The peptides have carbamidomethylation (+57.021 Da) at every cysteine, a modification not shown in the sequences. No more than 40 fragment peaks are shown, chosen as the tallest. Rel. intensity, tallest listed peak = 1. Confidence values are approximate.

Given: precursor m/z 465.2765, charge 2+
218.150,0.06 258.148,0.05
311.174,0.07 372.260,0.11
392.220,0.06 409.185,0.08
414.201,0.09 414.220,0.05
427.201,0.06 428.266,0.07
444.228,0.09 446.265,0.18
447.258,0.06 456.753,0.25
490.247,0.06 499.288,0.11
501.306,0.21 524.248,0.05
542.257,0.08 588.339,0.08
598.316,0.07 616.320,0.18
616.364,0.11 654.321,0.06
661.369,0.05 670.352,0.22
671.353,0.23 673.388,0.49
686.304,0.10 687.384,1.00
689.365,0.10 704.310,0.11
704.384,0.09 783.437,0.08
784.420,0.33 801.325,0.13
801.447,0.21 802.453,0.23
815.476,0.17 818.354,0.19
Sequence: KQGGLGELK
P(correct): 99%
Modified residues: none | Chemical formula: C40H72N12O13 | Theoretical neutral mass: 928.5342 Da | Error: +4.6 ppm | Matched intensity: 28% | Measured neutral mass: 928.538 Da
Marked peaks: y7 673.388; y8-NH3 784.420; b7 670.352; y8 801.447; y4 446.265; y6 616.364; b8 783.437; b8^2+ 392.220

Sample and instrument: Species: Adineta vaga. Sample conditions: material: whole animal soluble protein extract. Proteins were digested with trypsin. Instrument used: timsTOF Pro.